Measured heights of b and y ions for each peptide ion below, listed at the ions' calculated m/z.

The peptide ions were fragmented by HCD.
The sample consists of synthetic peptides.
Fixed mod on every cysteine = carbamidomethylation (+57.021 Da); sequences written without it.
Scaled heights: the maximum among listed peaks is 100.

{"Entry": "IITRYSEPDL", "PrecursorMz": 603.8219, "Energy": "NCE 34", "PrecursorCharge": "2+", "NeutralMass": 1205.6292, "ms2": {"132.102": [11.2, "y1"],"227.175": [9.1, "b2"],"247.129": [9.7, "y2"],"328.223": [0.9, "b3"],"344.182": [47.3, "y3"],"473.224": [1.2, "y4"],"484.324": [9.0, "b4"],"547.280": [0.7, "y9^2"],"647.388": [2.2, "b5"],"863.462": [100.0, "b7"],"879.421": [3.0, "y7"],"960.515": [0.7, "b8"],"980.468": [48.1, "y8"],"1075.542": [40.2, "b9"],"1093.552": [11.2, "y9"]}}

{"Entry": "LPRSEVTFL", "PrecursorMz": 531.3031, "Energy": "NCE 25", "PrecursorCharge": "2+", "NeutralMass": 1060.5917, "ms2": {"132.102": [21.3, "y1"],"279.170": [59.0, "y2"],"341.698": [1.3, "b6^2"],"367.245": [1.1, "b3"],"380.218": [7.7, "y3"],"392.222": [10.6, "b7^2"],"465.756": [23.1, "b8^2"],"474.761": [1.8, "y8^2"],"583.320": [6.6, "b5"],"682.388": [31.5, "b6"],"783.436": [100.0, "b7"],"851.462": [1.8, "y7"],"930.504": [49.8, "b8"],"948.515": [5.2, "y8"]}}

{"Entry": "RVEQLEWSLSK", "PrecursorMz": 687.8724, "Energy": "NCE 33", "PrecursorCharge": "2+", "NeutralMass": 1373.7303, "ms2": {"147.113": [43.3, "y1"],"234.145": [100.0, "y2"],"256.177": [2.5, "b2"],"347.229": [22.4, "y3"],"378.206": [10.7, "b6^2"],"385.219": [10.0, "b3"],"434.261": [24.2, "y4"],"471.246": [6.6, "b7^2"],"513.278": [9.8, "b4"],"514.762": [6.2, "b8^2"],"614.820": [7.1, "b10^2"],"620.340": [20.9, "y5"],"626.362": [17.7, "b5"],"749.383": [4.6, "y6"],"755.405": [81.3, "b6"],"862.467": [2.4, "y7"],"941.484": [30.4, "b7"],"990.525": [3.1, "y8"],"1028.516": [62.0, "b8"],"1119.568": [2.7, "y9"],"1141.600": [48.1, "b9"],"1218.636": [2.3, "y10"],"1228.632": [27.8, "b10"]}}

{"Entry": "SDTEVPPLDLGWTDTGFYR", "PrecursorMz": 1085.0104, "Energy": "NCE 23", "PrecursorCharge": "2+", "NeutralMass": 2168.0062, "ms2": {"175.119": [0.7, "y1"],"304.114": [0.9, "b3"],"338.182": [0.6, "y2"],"433.157": [11.1, "b4"],"485.251": [0.2, "y3"],"532.225": [23.7, "b5"],"542.272": [0.9, "y4"],"629.278": [2.0, "b6"],"643.320": [1.3, "y5"],"726.330": [0.2, "b7"],"758.347": [0.7, "y6"],"819.402": [100.0, "y14^2"],"839.415": [1.9, "b8"],"859.394": [2.0, "y7"],"868.936": [4.3, "y15^2"],"933.457": [0.6, "y16^2"],"954.441": [0.5, "b9"],"983.981": [0.7, "y17^2"],"1045.474": [1.0, "y8"],"1067.526": [2.6, "b10"],"1102.495": [3.4, "y9"],"1124.547": [0.5, "b11"],"1215.579": [2.6, "y10"],"1310.626": [0.9, "b12"],"1330.606": [1.8, "y11"],"1411.674": [0.2, "b13"],"1540.743": [1.4, "y13"],"1637.796": [14.8, "y14"],"1736.864": [0.2, "y15"]}}

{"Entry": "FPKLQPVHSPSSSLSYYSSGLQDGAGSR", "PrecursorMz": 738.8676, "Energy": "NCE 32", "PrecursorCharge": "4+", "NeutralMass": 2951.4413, "ms2": {"175.119": [17.1, "y1"],"245.128": [12.3, "b2"],"262.151": [7.2, "y2"],"319.172": [32.8, "y3"],"345.662": [8.8, "y7^2"],"373.223": [7.3, "b3"],"390.210": [13.2, "y4"],"402.204": [4.6, "y8^2"],"447.231": [98.7, "y5"],"486.307": [9.0, "b4"],"517.793": [6.1, "b9^2"],"531.619": [5.7, "b15^3"],"562.258": [87.0, "y6"],"585.974": [2.4, "b16^3"],"609.835": [6.1, "b11^2"],"614.366": [14.3, "b5"],"653.351": [10.7, "b12^2"],"669.339": [3.9, "b18^3"],"690.317": [100.0, "y7"],"696.867": [29.0, "b13^2"],"753.409": [29.3, "b14^2"],"796.925": [79.5, "b15^2"],"803.401": [32.8, "y8"],"810.487": [5.7, "b7"],"860.422": [71.6, "y9"],"878.457": [53.0, "b16^2"],"947.454": [46.9, "y10"],"959.989": [13.8, "b17^2"],"1003.505": [4.9, "b18^2"],"1034.486": [65.0, "y11"],"1075.531": [10.7, "b20^2"],"1197.549": [16.3, "y12"]}}

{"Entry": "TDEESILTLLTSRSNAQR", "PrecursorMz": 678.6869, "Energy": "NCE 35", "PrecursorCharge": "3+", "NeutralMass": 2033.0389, "ms2": {"175.119": [16.1, "y1"],"217.082": [61.9, "b2"],"303.178": [1.7, "y2"],"346.124": [25.7, "b3"],"366.199": [0.6, "y6^2"],"374.215": [1.4, "y3"],"409.715": [2.4, "y7^2"],"460.239": [6.9, "y8^2"],"475.167": [5.2, "b4"],"488.258": [1.4, "y4"],"516.781": [10.5, "y9^2"],"562.199": [2.7, "b5"],"573.323": [16.5, "y10^2"],"575.290": [3.9, "y5"],"623.847": [53.9, "y11^2"],"675.283": [1.1, "b6"],"680.389": [98.0, "y12^2"],"731.391": [0.5, "y6"],"736.931": [41.1, "y13^2"],"780.447": [100.0, "y14^2"],"788.367": [0.4, "b7"],"818.423": [0.5, "y7"],"844.968": [58.8, "y15^2"],"909.489": [57.1, "y16^2"],"919.470": [1.3, "y8"],"967.003": [17.1, "y17^2"],"1032.554": [0.7, "y9"],"1145.639": [0.8, "y10"],"1246.686": [0.8, "y11"],"1359.770": [0.4, "y12"]}}

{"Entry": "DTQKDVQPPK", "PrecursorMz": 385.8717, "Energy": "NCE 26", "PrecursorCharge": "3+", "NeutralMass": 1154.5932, "ms2": {"147.113": [32.6, "y1"],"217.082": [12.7, "b2"],"244.166": [54.6, "y2"],"341.218": [100.0, "y3"],"406.237": [8.6, "y7^2"],"505.251": [14.6, "b9^2"],"588.262": [28.4, "b5"],"683.372": [9.3, "y6"],"687.331": [15.8, "b6"]}}

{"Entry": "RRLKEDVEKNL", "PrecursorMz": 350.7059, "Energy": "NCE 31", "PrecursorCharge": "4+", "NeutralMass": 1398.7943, "ms2": {"132.102": [8.5, "y1"],"157.108": [4.0, "b2^2"],"213.650": [2.6, "b3^2"],"228.482": [2.3, "b5^3"],"246.145": [2.7, "y2"],"266.824": [19.5, "b6^3"],"277.698": [11.9, "b4^2"],"342.219": [15.8, "b5^2"],"374.240": [6.1, "y3"],"385.560": [3.4, "b9^3"],"399.733": [100.0, "b6^2"],"423.574": [4.6, "b10^3"],"449.267": [9.2, "b7^2"],"503.282": [3.3, "y4"],"513.788": [22.6, "b8^2"],"577.836": [7.3, "b9^2"]}}

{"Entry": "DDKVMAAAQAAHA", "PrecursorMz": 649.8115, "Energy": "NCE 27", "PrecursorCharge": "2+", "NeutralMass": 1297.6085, "ms2": {"227.114": [35.9, "y2"],"298.151": [10.3, "y3"],"359.156": [27.8, "b3"],"369.188": [8.7, "y4"],"458.225": [59.9, "b4"],"465.721": [3.8, "b9^2"],"497.247": [8.5, "y5"],"534.785": [33.1, "y11^2"],"568.284": [24.3, "y6"],"589.265": [20.2, "b5"],"592.298": [26.5, "y12^2"],"605.288": [19.8, "b12^2"],"639.321": [32.8, "y7"],"660.302": [11.7, "b6"],"710.358": [48.8, "y8"],"731.339": [9.2, "b7"],"802.376": [4.8, "b8"],"841.398": [100.0, "y9"],"930.435": [3.5, "b9"],"940.467": [44.8, "y10"],"1001.472": [6.4, "b10"],"1072.509": [11.6, "b11"]}}

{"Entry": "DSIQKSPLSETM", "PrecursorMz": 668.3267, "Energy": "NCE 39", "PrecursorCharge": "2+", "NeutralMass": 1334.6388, "ms2": {"150.058": [97.7, "y1"],"203.066": [26.1, "b2"],"251.106": [100.0, "y2"],"316.150": [17.4, "b3"],"330.172": [2.5, "b6^2"],"378.698": [3.3, "b7^2"],"380.149": [1.0, "y3"],"444.209": [17.9, "b4"],"467.181": [1.6, "y4"],"478.756": [1.4, "b9^2"],"572.304": [7.9, "b5"],"659.336": [45.4, "b6"],"677.317": [13.4, "y6"],"756.389": [3.4, "b7"],"764.349": [2.5, "y7"],"869.473": [7.1, "b8"],"892.444": [7.9, "y8"],"956.505": [2.9, "b9"],"1085.547": [2.0, "b10"]}}

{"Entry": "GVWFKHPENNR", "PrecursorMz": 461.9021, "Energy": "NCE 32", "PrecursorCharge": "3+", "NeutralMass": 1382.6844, "ms2": {"157.097": [9.6, "b2"],"175.119": [10.0, "y1"],"289.162": [1.3, "y2"],"315.154": [35.7, "y5^2"],"343.176": [4.0, "b3"],"378.203": [0.5, "b6^2"],"383.683": [36.8, "y6^2"],"403.205": [13.9, "y3"],"447.731": [11.0, "y7^2"],"490.245": [1.8, "b4"],"521.265": [20.8, "y8^2"],"532.247": [17.6, "y4"],"605.294": [1.2, "b10^2"],"614.305": [30.6, "y9^2"],"629.300": [100.0, "y5"],"766.359": [30.6, "y6"],"894.454": [8.1, "y7"],"1041.522": [1.9, "y8"]}}

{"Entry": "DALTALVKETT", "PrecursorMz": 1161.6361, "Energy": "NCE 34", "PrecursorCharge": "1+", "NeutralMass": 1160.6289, "ms2": {"187.071": [4.2, "b2"],"300.155": [21.1, "b3"],"350.156": [4.0, "y3"],"401.203": [22.2, "b4"],"472.240": [100.0, "b5"],"478.251": [64.5, "y4"],"577.319": [24.2, "y5"],"585.324": [94.0, "b6"],"684.393": [31.0, "b7"],"690.403": [10.9, "y6"],"761.440": [5.5, "y7"],"862.488": [3.2, "y8"],"941.530": [39.7, "b9"],"1042.578": [15.6, "b10"]}}

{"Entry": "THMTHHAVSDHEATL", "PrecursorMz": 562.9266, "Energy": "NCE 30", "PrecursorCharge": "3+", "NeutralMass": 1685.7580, "ms2": {"132.102": [12.2, "y1"],"233.150": [65.8, "y2"],"239.114": [100.0, "b2"],"370.154": [23.6, "b3"],"373.164": [92.6, "b6^2"],"408.682": [61.2, "b7^2"],"540.259": [17.4, "y10^2"],"559.246": [25.4, "b10^2"],"608.261": [26.3, "b5"],"627.775": [40.6, "b11^2"],"692.297": [61.7, "b12^2"],"724.833": [53.3, "y13^2"],"727.815": [35.3, "b13^2"],"871.416": [17.9, "y8"],"942.453": [18.5, "y9"]}}

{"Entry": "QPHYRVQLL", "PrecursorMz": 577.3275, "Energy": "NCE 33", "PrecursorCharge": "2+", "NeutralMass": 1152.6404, "ms2": {"132.102": [8.5, "y1"],"226.119": [1.4, "b2"],"245.186": [9.2, "y2"],"363.178": [1.1, "b3"],"373.245": [1.3, "y3"],"391.209": [10.6, "b6^2"],"455.238": [1.0, "b7^2"],"464.772": [53.6, "y7^2"],"511.780": [12.9, "b8^2"],"513.298": [5.8, "y8^2"],"628.414": [19.4, "y5"],"682.342": [0.8, "b5"],"781.410": [3.9, "b6"],"791.477": [50.6, "y6"],"909.469": [0.9, "b7"],"928.536": [100.0, "y7"],"1025.589": [3.5, "y8"]}}